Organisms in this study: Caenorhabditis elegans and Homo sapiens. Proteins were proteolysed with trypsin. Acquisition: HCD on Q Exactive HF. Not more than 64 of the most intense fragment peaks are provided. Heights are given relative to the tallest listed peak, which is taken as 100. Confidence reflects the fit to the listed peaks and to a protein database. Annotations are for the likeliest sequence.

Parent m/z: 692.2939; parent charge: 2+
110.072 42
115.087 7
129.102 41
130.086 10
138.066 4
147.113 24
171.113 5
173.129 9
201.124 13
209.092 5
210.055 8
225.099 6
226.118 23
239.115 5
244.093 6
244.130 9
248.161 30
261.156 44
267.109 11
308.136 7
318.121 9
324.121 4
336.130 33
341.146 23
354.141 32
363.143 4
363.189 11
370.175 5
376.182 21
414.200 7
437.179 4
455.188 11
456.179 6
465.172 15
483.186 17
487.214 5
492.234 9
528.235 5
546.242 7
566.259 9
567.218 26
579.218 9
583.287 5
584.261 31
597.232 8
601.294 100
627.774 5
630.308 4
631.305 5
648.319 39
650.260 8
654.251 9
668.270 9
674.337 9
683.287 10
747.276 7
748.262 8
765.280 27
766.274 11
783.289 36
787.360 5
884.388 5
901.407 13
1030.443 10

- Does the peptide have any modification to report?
  No.

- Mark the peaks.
  147.113 [y1 +K] | 261.156 [y2 +N] | 376.182 [y3 +D] | 601.294 [y5 +PQ] | 787.360 [y7 +AD] | 901.407 [y8 +N] | 1030.443 [y9 +E] | 584.261 [y10++ +H] | 627.774 [y11++ +S] | 354.141 [b3 +ESH] | 483.186 [b4 +E] | 597.232 [b5 +N] | 668.270 [b6 +A] | 783.289 [b7 +D] | 129.102 [y1-H2O] | 130.086 [y1-NH3] | 244.130 [y2-NH3] | 487.214 [y4-NH3] | 583.287 [y5-H2O] | 884.388 [y8-NH3] | 336.130 [b3-H2O] | 465.172 [b4-H2O] | 579.218 [b5-H2O] | 650.260 [b6-H2O] | 765.280 [b7-H2O] | 766.274 [b7-NH3] | 455.188 [a4] | 683.287 [precursor-H2O++] | 225.099 [internal SH] | 226.118 [internal PQ] | 239.115 [internal HE-CO] | 244.093 [internal EN] | 267.109 [internal HE] | 341.146 [internal DPQ] | 110.072 [immonium H]

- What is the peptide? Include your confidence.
  ESHENADPQDNK
How sure: confident, 99%
Other possibilities: nothing close

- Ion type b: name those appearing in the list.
  b3, b4, b5, b6 and b7.

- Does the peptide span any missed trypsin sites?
  No, none.

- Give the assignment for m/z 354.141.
  m/z 354.141 is due to b3, that is, the first 3 residues (ESH), charge 1+.